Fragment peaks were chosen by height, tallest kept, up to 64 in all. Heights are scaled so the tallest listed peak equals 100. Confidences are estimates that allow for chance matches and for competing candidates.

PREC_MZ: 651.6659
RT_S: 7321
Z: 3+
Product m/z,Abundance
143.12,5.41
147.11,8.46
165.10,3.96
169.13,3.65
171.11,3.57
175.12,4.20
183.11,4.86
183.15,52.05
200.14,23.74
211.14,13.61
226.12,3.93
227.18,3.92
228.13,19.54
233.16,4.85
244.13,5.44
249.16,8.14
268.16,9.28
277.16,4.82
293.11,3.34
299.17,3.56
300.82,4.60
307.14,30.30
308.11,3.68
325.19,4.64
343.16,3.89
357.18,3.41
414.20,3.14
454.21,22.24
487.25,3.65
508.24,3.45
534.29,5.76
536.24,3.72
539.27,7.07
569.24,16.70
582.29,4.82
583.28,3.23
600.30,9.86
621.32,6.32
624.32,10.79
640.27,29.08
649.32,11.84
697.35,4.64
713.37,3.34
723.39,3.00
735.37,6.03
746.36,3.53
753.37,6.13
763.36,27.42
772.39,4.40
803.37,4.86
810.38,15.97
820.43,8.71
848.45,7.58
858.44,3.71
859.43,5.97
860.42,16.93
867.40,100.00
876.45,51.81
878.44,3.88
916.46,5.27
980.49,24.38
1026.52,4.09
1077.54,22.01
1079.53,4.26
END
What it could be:
1. NLDKEYLPIGGLADFC(cam)K - confident
Modifications: carbamidomethylation on C16; Precursor error: +2.3 ppm; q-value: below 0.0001
Fragment matches:
mz,ion
143.12,int IG-CO
147.11,y(1)
171.11,int IG
183.15,int LP-CO
200.14,a(2)
211.14,int LP
228.13,b(2)
244.13,int DK
249.16,int YL-CO
268.16,int PIG
277.16,int YL
293.11,int EY
299.17,int GGLA
307.14,y(2)
308.11,int FC(cam)
325.19,int PIGG
343.16,b(3)
357.18,int GLAD
454.21,y(3)
487.25,b(8)++
534.29,int KEYL
536.24,int DKEY
539.27,y(10)++
569.24,y(4)
582.29,b(5)-H2O
600.30,b(5)
640.27,y(5)
735.37,a(6)
753.37,y(6)
763.36,b(6)
810.38,y(7)
848.45,a(7)
858.44,b(7)-H2O
867.40,y(8)
876.45,b(7)
980.49,y(9)
1077.54,y(10)

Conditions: Taxonomy: Rattus norvegicus. Liver homogenized in sodium deoxycholate buffer, reduced/alkylated (TCEP, chloroacetamide), trypsin digested, SDB-RPS StageTip cleanup; nanoLC C18 120 min gradient, Q Exactive HF-X DDA top20 HCD positive mode; MaxQuant LFQ. The protease used was trypsin. Ion dissociation was performed by HCD.